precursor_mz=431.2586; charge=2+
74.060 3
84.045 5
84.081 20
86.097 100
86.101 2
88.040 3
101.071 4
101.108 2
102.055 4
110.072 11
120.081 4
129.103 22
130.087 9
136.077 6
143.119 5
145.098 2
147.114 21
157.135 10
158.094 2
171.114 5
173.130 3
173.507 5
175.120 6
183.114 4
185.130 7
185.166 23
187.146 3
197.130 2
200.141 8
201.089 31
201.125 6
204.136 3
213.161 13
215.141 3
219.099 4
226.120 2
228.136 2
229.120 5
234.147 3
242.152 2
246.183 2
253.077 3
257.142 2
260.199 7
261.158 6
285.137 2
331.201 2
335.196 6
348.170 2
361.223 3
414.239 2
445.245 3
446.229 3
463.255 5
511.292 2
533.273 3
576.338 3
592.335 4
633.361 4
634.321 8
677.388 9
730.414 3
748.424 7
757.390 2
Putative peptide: IATIQTSK
Conf.: confident, 99%
Close rivals: none
Mods: none
Calculated monoisotopic mass: 860.4967 Da
Share of listed intensity explained: 55%
Bonds covered: 7 of 7
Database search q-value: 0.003
Protein match: Multifunctional protein URA2 (URA2, P07259)
Taxon: Saccharomyces cerevisiae
Residues the ladder does not order: none
Assignments: 74.060 imm(T), 84.045 imm(Q-NH3), 84.081 imm(K-NH3), 86.097 imm(L/I), 101.071 imm(Q), 101.108 imm(K), 129.103 y_1-H2O, 130.087 y_1-NH3, 147.114 y_1, 157.135 a_2, 185.130 b_2, 187.146 internal-TI-CO, 197.130 internal-TI-H2O, 215.141 internal-TI, 234.147 y_2, 242.152 internal-IQ, 335.196 y_3, 414.239 internal-ATIQ, 445.245 y_4-H2O, 446.229 y_4-NH3, 463.255 y_4, 576.338 y_5, 677.388 y_6, 730.414 y_7-H2O, 748.424 y_7

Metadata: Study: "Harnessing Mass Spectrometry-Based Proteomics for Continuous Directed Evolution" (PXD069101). Organism of origin: Saccharomyces cerevisiae. Recorded for this sample: method: nano C18 LC, Orbitrap Fusion DDA, label-free. Cleavage enzyme: trypsin. Fragmented using HCD.